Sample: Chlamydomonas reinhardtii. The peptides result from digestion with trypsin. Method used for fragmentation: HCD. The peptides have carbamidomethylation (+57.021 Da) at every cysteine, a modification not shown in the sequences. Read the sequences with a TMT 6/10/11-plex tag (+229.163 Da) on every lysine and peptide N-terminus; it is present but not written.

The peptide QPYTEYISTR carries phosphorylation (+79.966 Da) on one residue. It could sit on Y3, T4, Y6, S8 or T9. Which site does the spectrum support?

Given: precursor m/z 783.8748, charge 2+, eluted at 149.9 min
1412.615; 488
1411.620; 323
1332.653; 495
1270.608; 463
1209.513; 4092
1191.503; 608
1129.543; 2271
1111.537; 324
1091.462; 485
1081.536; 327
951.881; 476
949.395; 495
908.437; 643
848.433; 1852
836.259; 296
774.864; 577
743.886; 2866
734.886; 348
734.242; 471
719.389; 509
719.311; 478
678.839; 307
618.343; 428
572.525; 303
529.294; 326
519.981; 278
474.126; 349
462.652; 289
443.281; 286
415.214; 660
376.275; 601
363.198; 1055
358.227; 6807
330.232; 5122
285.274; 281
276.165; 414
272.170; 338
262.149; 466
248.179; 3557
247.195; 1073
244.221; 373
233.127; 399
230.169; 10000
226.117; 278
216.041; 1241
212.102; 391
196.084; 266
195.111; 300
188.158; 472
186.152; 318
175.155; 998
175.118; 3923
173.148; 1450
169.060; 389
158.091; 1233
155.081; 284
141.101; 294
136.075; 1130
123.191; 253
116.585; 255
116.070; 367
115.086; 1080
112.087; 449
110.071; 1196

With the modification on Y6 there is a fit to y5 at 719.311, b4 at 719.389 and b5 at 848.433; with it on T4 there is not. y3 at 363.198 and b6 at 1091.462: consistent with Y6, not with S8. Placement on Y6 fits b4 at 719.389, b5 at 848.433 and y7 at 949.395; placement on Y3 does not. The modification is on Y6: QPYTEY[Phospho]ISTR.

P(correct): 99%
Peak labels:
tag ion 230.169
b1 358.227
a1 330.232
y9 1209.513
y1 175.118
b5 848.433
imm Y(ph) 216.041
y1-NH3 158.091
imm Y 136.075
y3 363.198
y9-H2O 1191.503
p-H2O^2 774.864
b4 719.389
y7 949.395
b6 1091.462
y5 719.311
int PYTEY[Phospho] 734.242
imm R-NH3 112.087
b3 618.343
y2 276.165
int TEY[Phospho] 474.126
p-H3PO4^2 734.886